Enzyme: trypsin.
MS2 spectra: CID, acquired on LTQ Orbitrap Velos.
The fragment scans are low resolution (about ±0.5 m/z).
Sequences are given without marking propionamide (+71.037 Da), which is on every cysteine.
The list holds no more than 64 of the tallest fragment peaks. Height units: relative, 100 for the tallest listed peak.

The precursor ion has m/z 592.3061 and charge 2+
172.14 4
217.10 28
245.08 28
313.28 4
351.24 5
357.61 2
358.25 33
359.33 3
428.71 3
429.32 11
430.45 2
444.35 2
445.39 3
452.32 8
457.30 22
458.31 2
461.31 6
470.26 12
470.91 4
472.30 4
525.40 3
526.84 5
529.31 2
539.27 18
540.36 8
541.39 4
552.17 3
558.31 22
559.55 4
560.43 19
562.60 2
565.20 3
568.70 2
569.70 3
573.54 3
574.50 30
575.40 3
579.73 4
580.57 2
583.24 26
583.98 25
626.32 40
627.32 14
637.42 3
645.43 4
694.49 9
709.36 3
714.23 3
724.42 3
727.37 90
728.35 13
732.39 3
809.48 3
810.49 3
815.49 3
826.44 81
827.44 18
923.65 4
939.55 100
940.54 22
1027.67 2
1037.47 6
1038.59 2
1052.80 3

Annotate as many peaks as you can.
351.24 is y3; 452.32 is y4; 539.27 is y5; 626.32 is y6; 727.37 is y7; 826.44 is y8; 939.55 is y9; 470.26 is y9++; 526.84 is y10++; 245.08 is b2; 358.25 is b3; 457.30 is b4; 558.31 is b5; 645.43 is b6; 732.39 is b7; 1037.47 is b10; 709.36 is y7-H2O; 809.48 is y8-NH3; 815.49 is b8-H2O; 217.10 is a2; 429.32 is a4; 583.24 is p-H2O++; 359.33 is b3 iso1; 458.31 is b4 iso1; 627.32 is y6 iso1; 728.35 is y7 iso1; 827.44 is y8 iso1; 940.54 is y9 iso1; 1038.59 is b10 iso1

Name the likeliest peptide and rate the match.
MIIVTSSTGM(ox)K
How sure: 99%

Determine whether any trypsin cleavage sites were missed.
No, none.

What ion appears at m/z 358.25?
It is b3 at m/z 358.25: the first 3 residues (MII), charge 1+.